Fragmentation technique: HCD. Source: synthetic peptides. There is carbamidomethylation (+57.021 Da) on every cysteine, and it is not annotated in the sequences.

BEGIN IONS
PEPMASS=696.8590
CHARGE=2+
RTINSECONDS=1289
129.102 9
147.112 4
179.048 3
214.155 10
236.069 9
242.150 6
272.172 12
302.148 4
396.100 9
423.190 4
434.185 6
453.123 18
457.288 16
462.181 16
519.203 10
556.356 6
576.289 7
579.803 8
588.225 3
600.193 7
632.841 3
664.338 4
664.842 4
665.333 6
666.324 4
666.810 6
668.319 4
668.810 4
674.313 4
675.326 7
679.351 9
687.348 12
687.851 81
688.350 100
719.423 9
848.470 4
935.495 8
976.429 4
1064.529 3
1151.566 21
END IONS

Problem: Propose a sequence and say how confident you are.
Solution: QLSESEYVGKPR [very strong]

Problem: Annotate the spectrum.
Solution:
214.155  a2
242.150  b2
272.172  y2
457.288  y4
556.356  y5
576.289  y10²⁺
687.851  p-H2O²⁺
688.350  p-NH3²⁺
719.423  y6
848.470  y7
935.495  y8
976.429  b9-NH3
1064.529  y9
1151.566  y10

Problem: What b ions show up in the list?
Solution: b2.

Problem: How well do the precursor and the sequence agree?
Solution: The calculated value is m/z 696.8595, and the resulting error is -0.8 ppm.

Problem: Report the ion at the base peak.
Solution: For m/z 688.350, the assignment is p-NH3²⁺: the whole peptide after loss of ammonia.

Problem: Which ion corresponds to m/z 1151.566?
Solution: m/z: 1151.566 | Ion: y10 | Description: the last 10 residues (SESEYVGKPR), charge 1+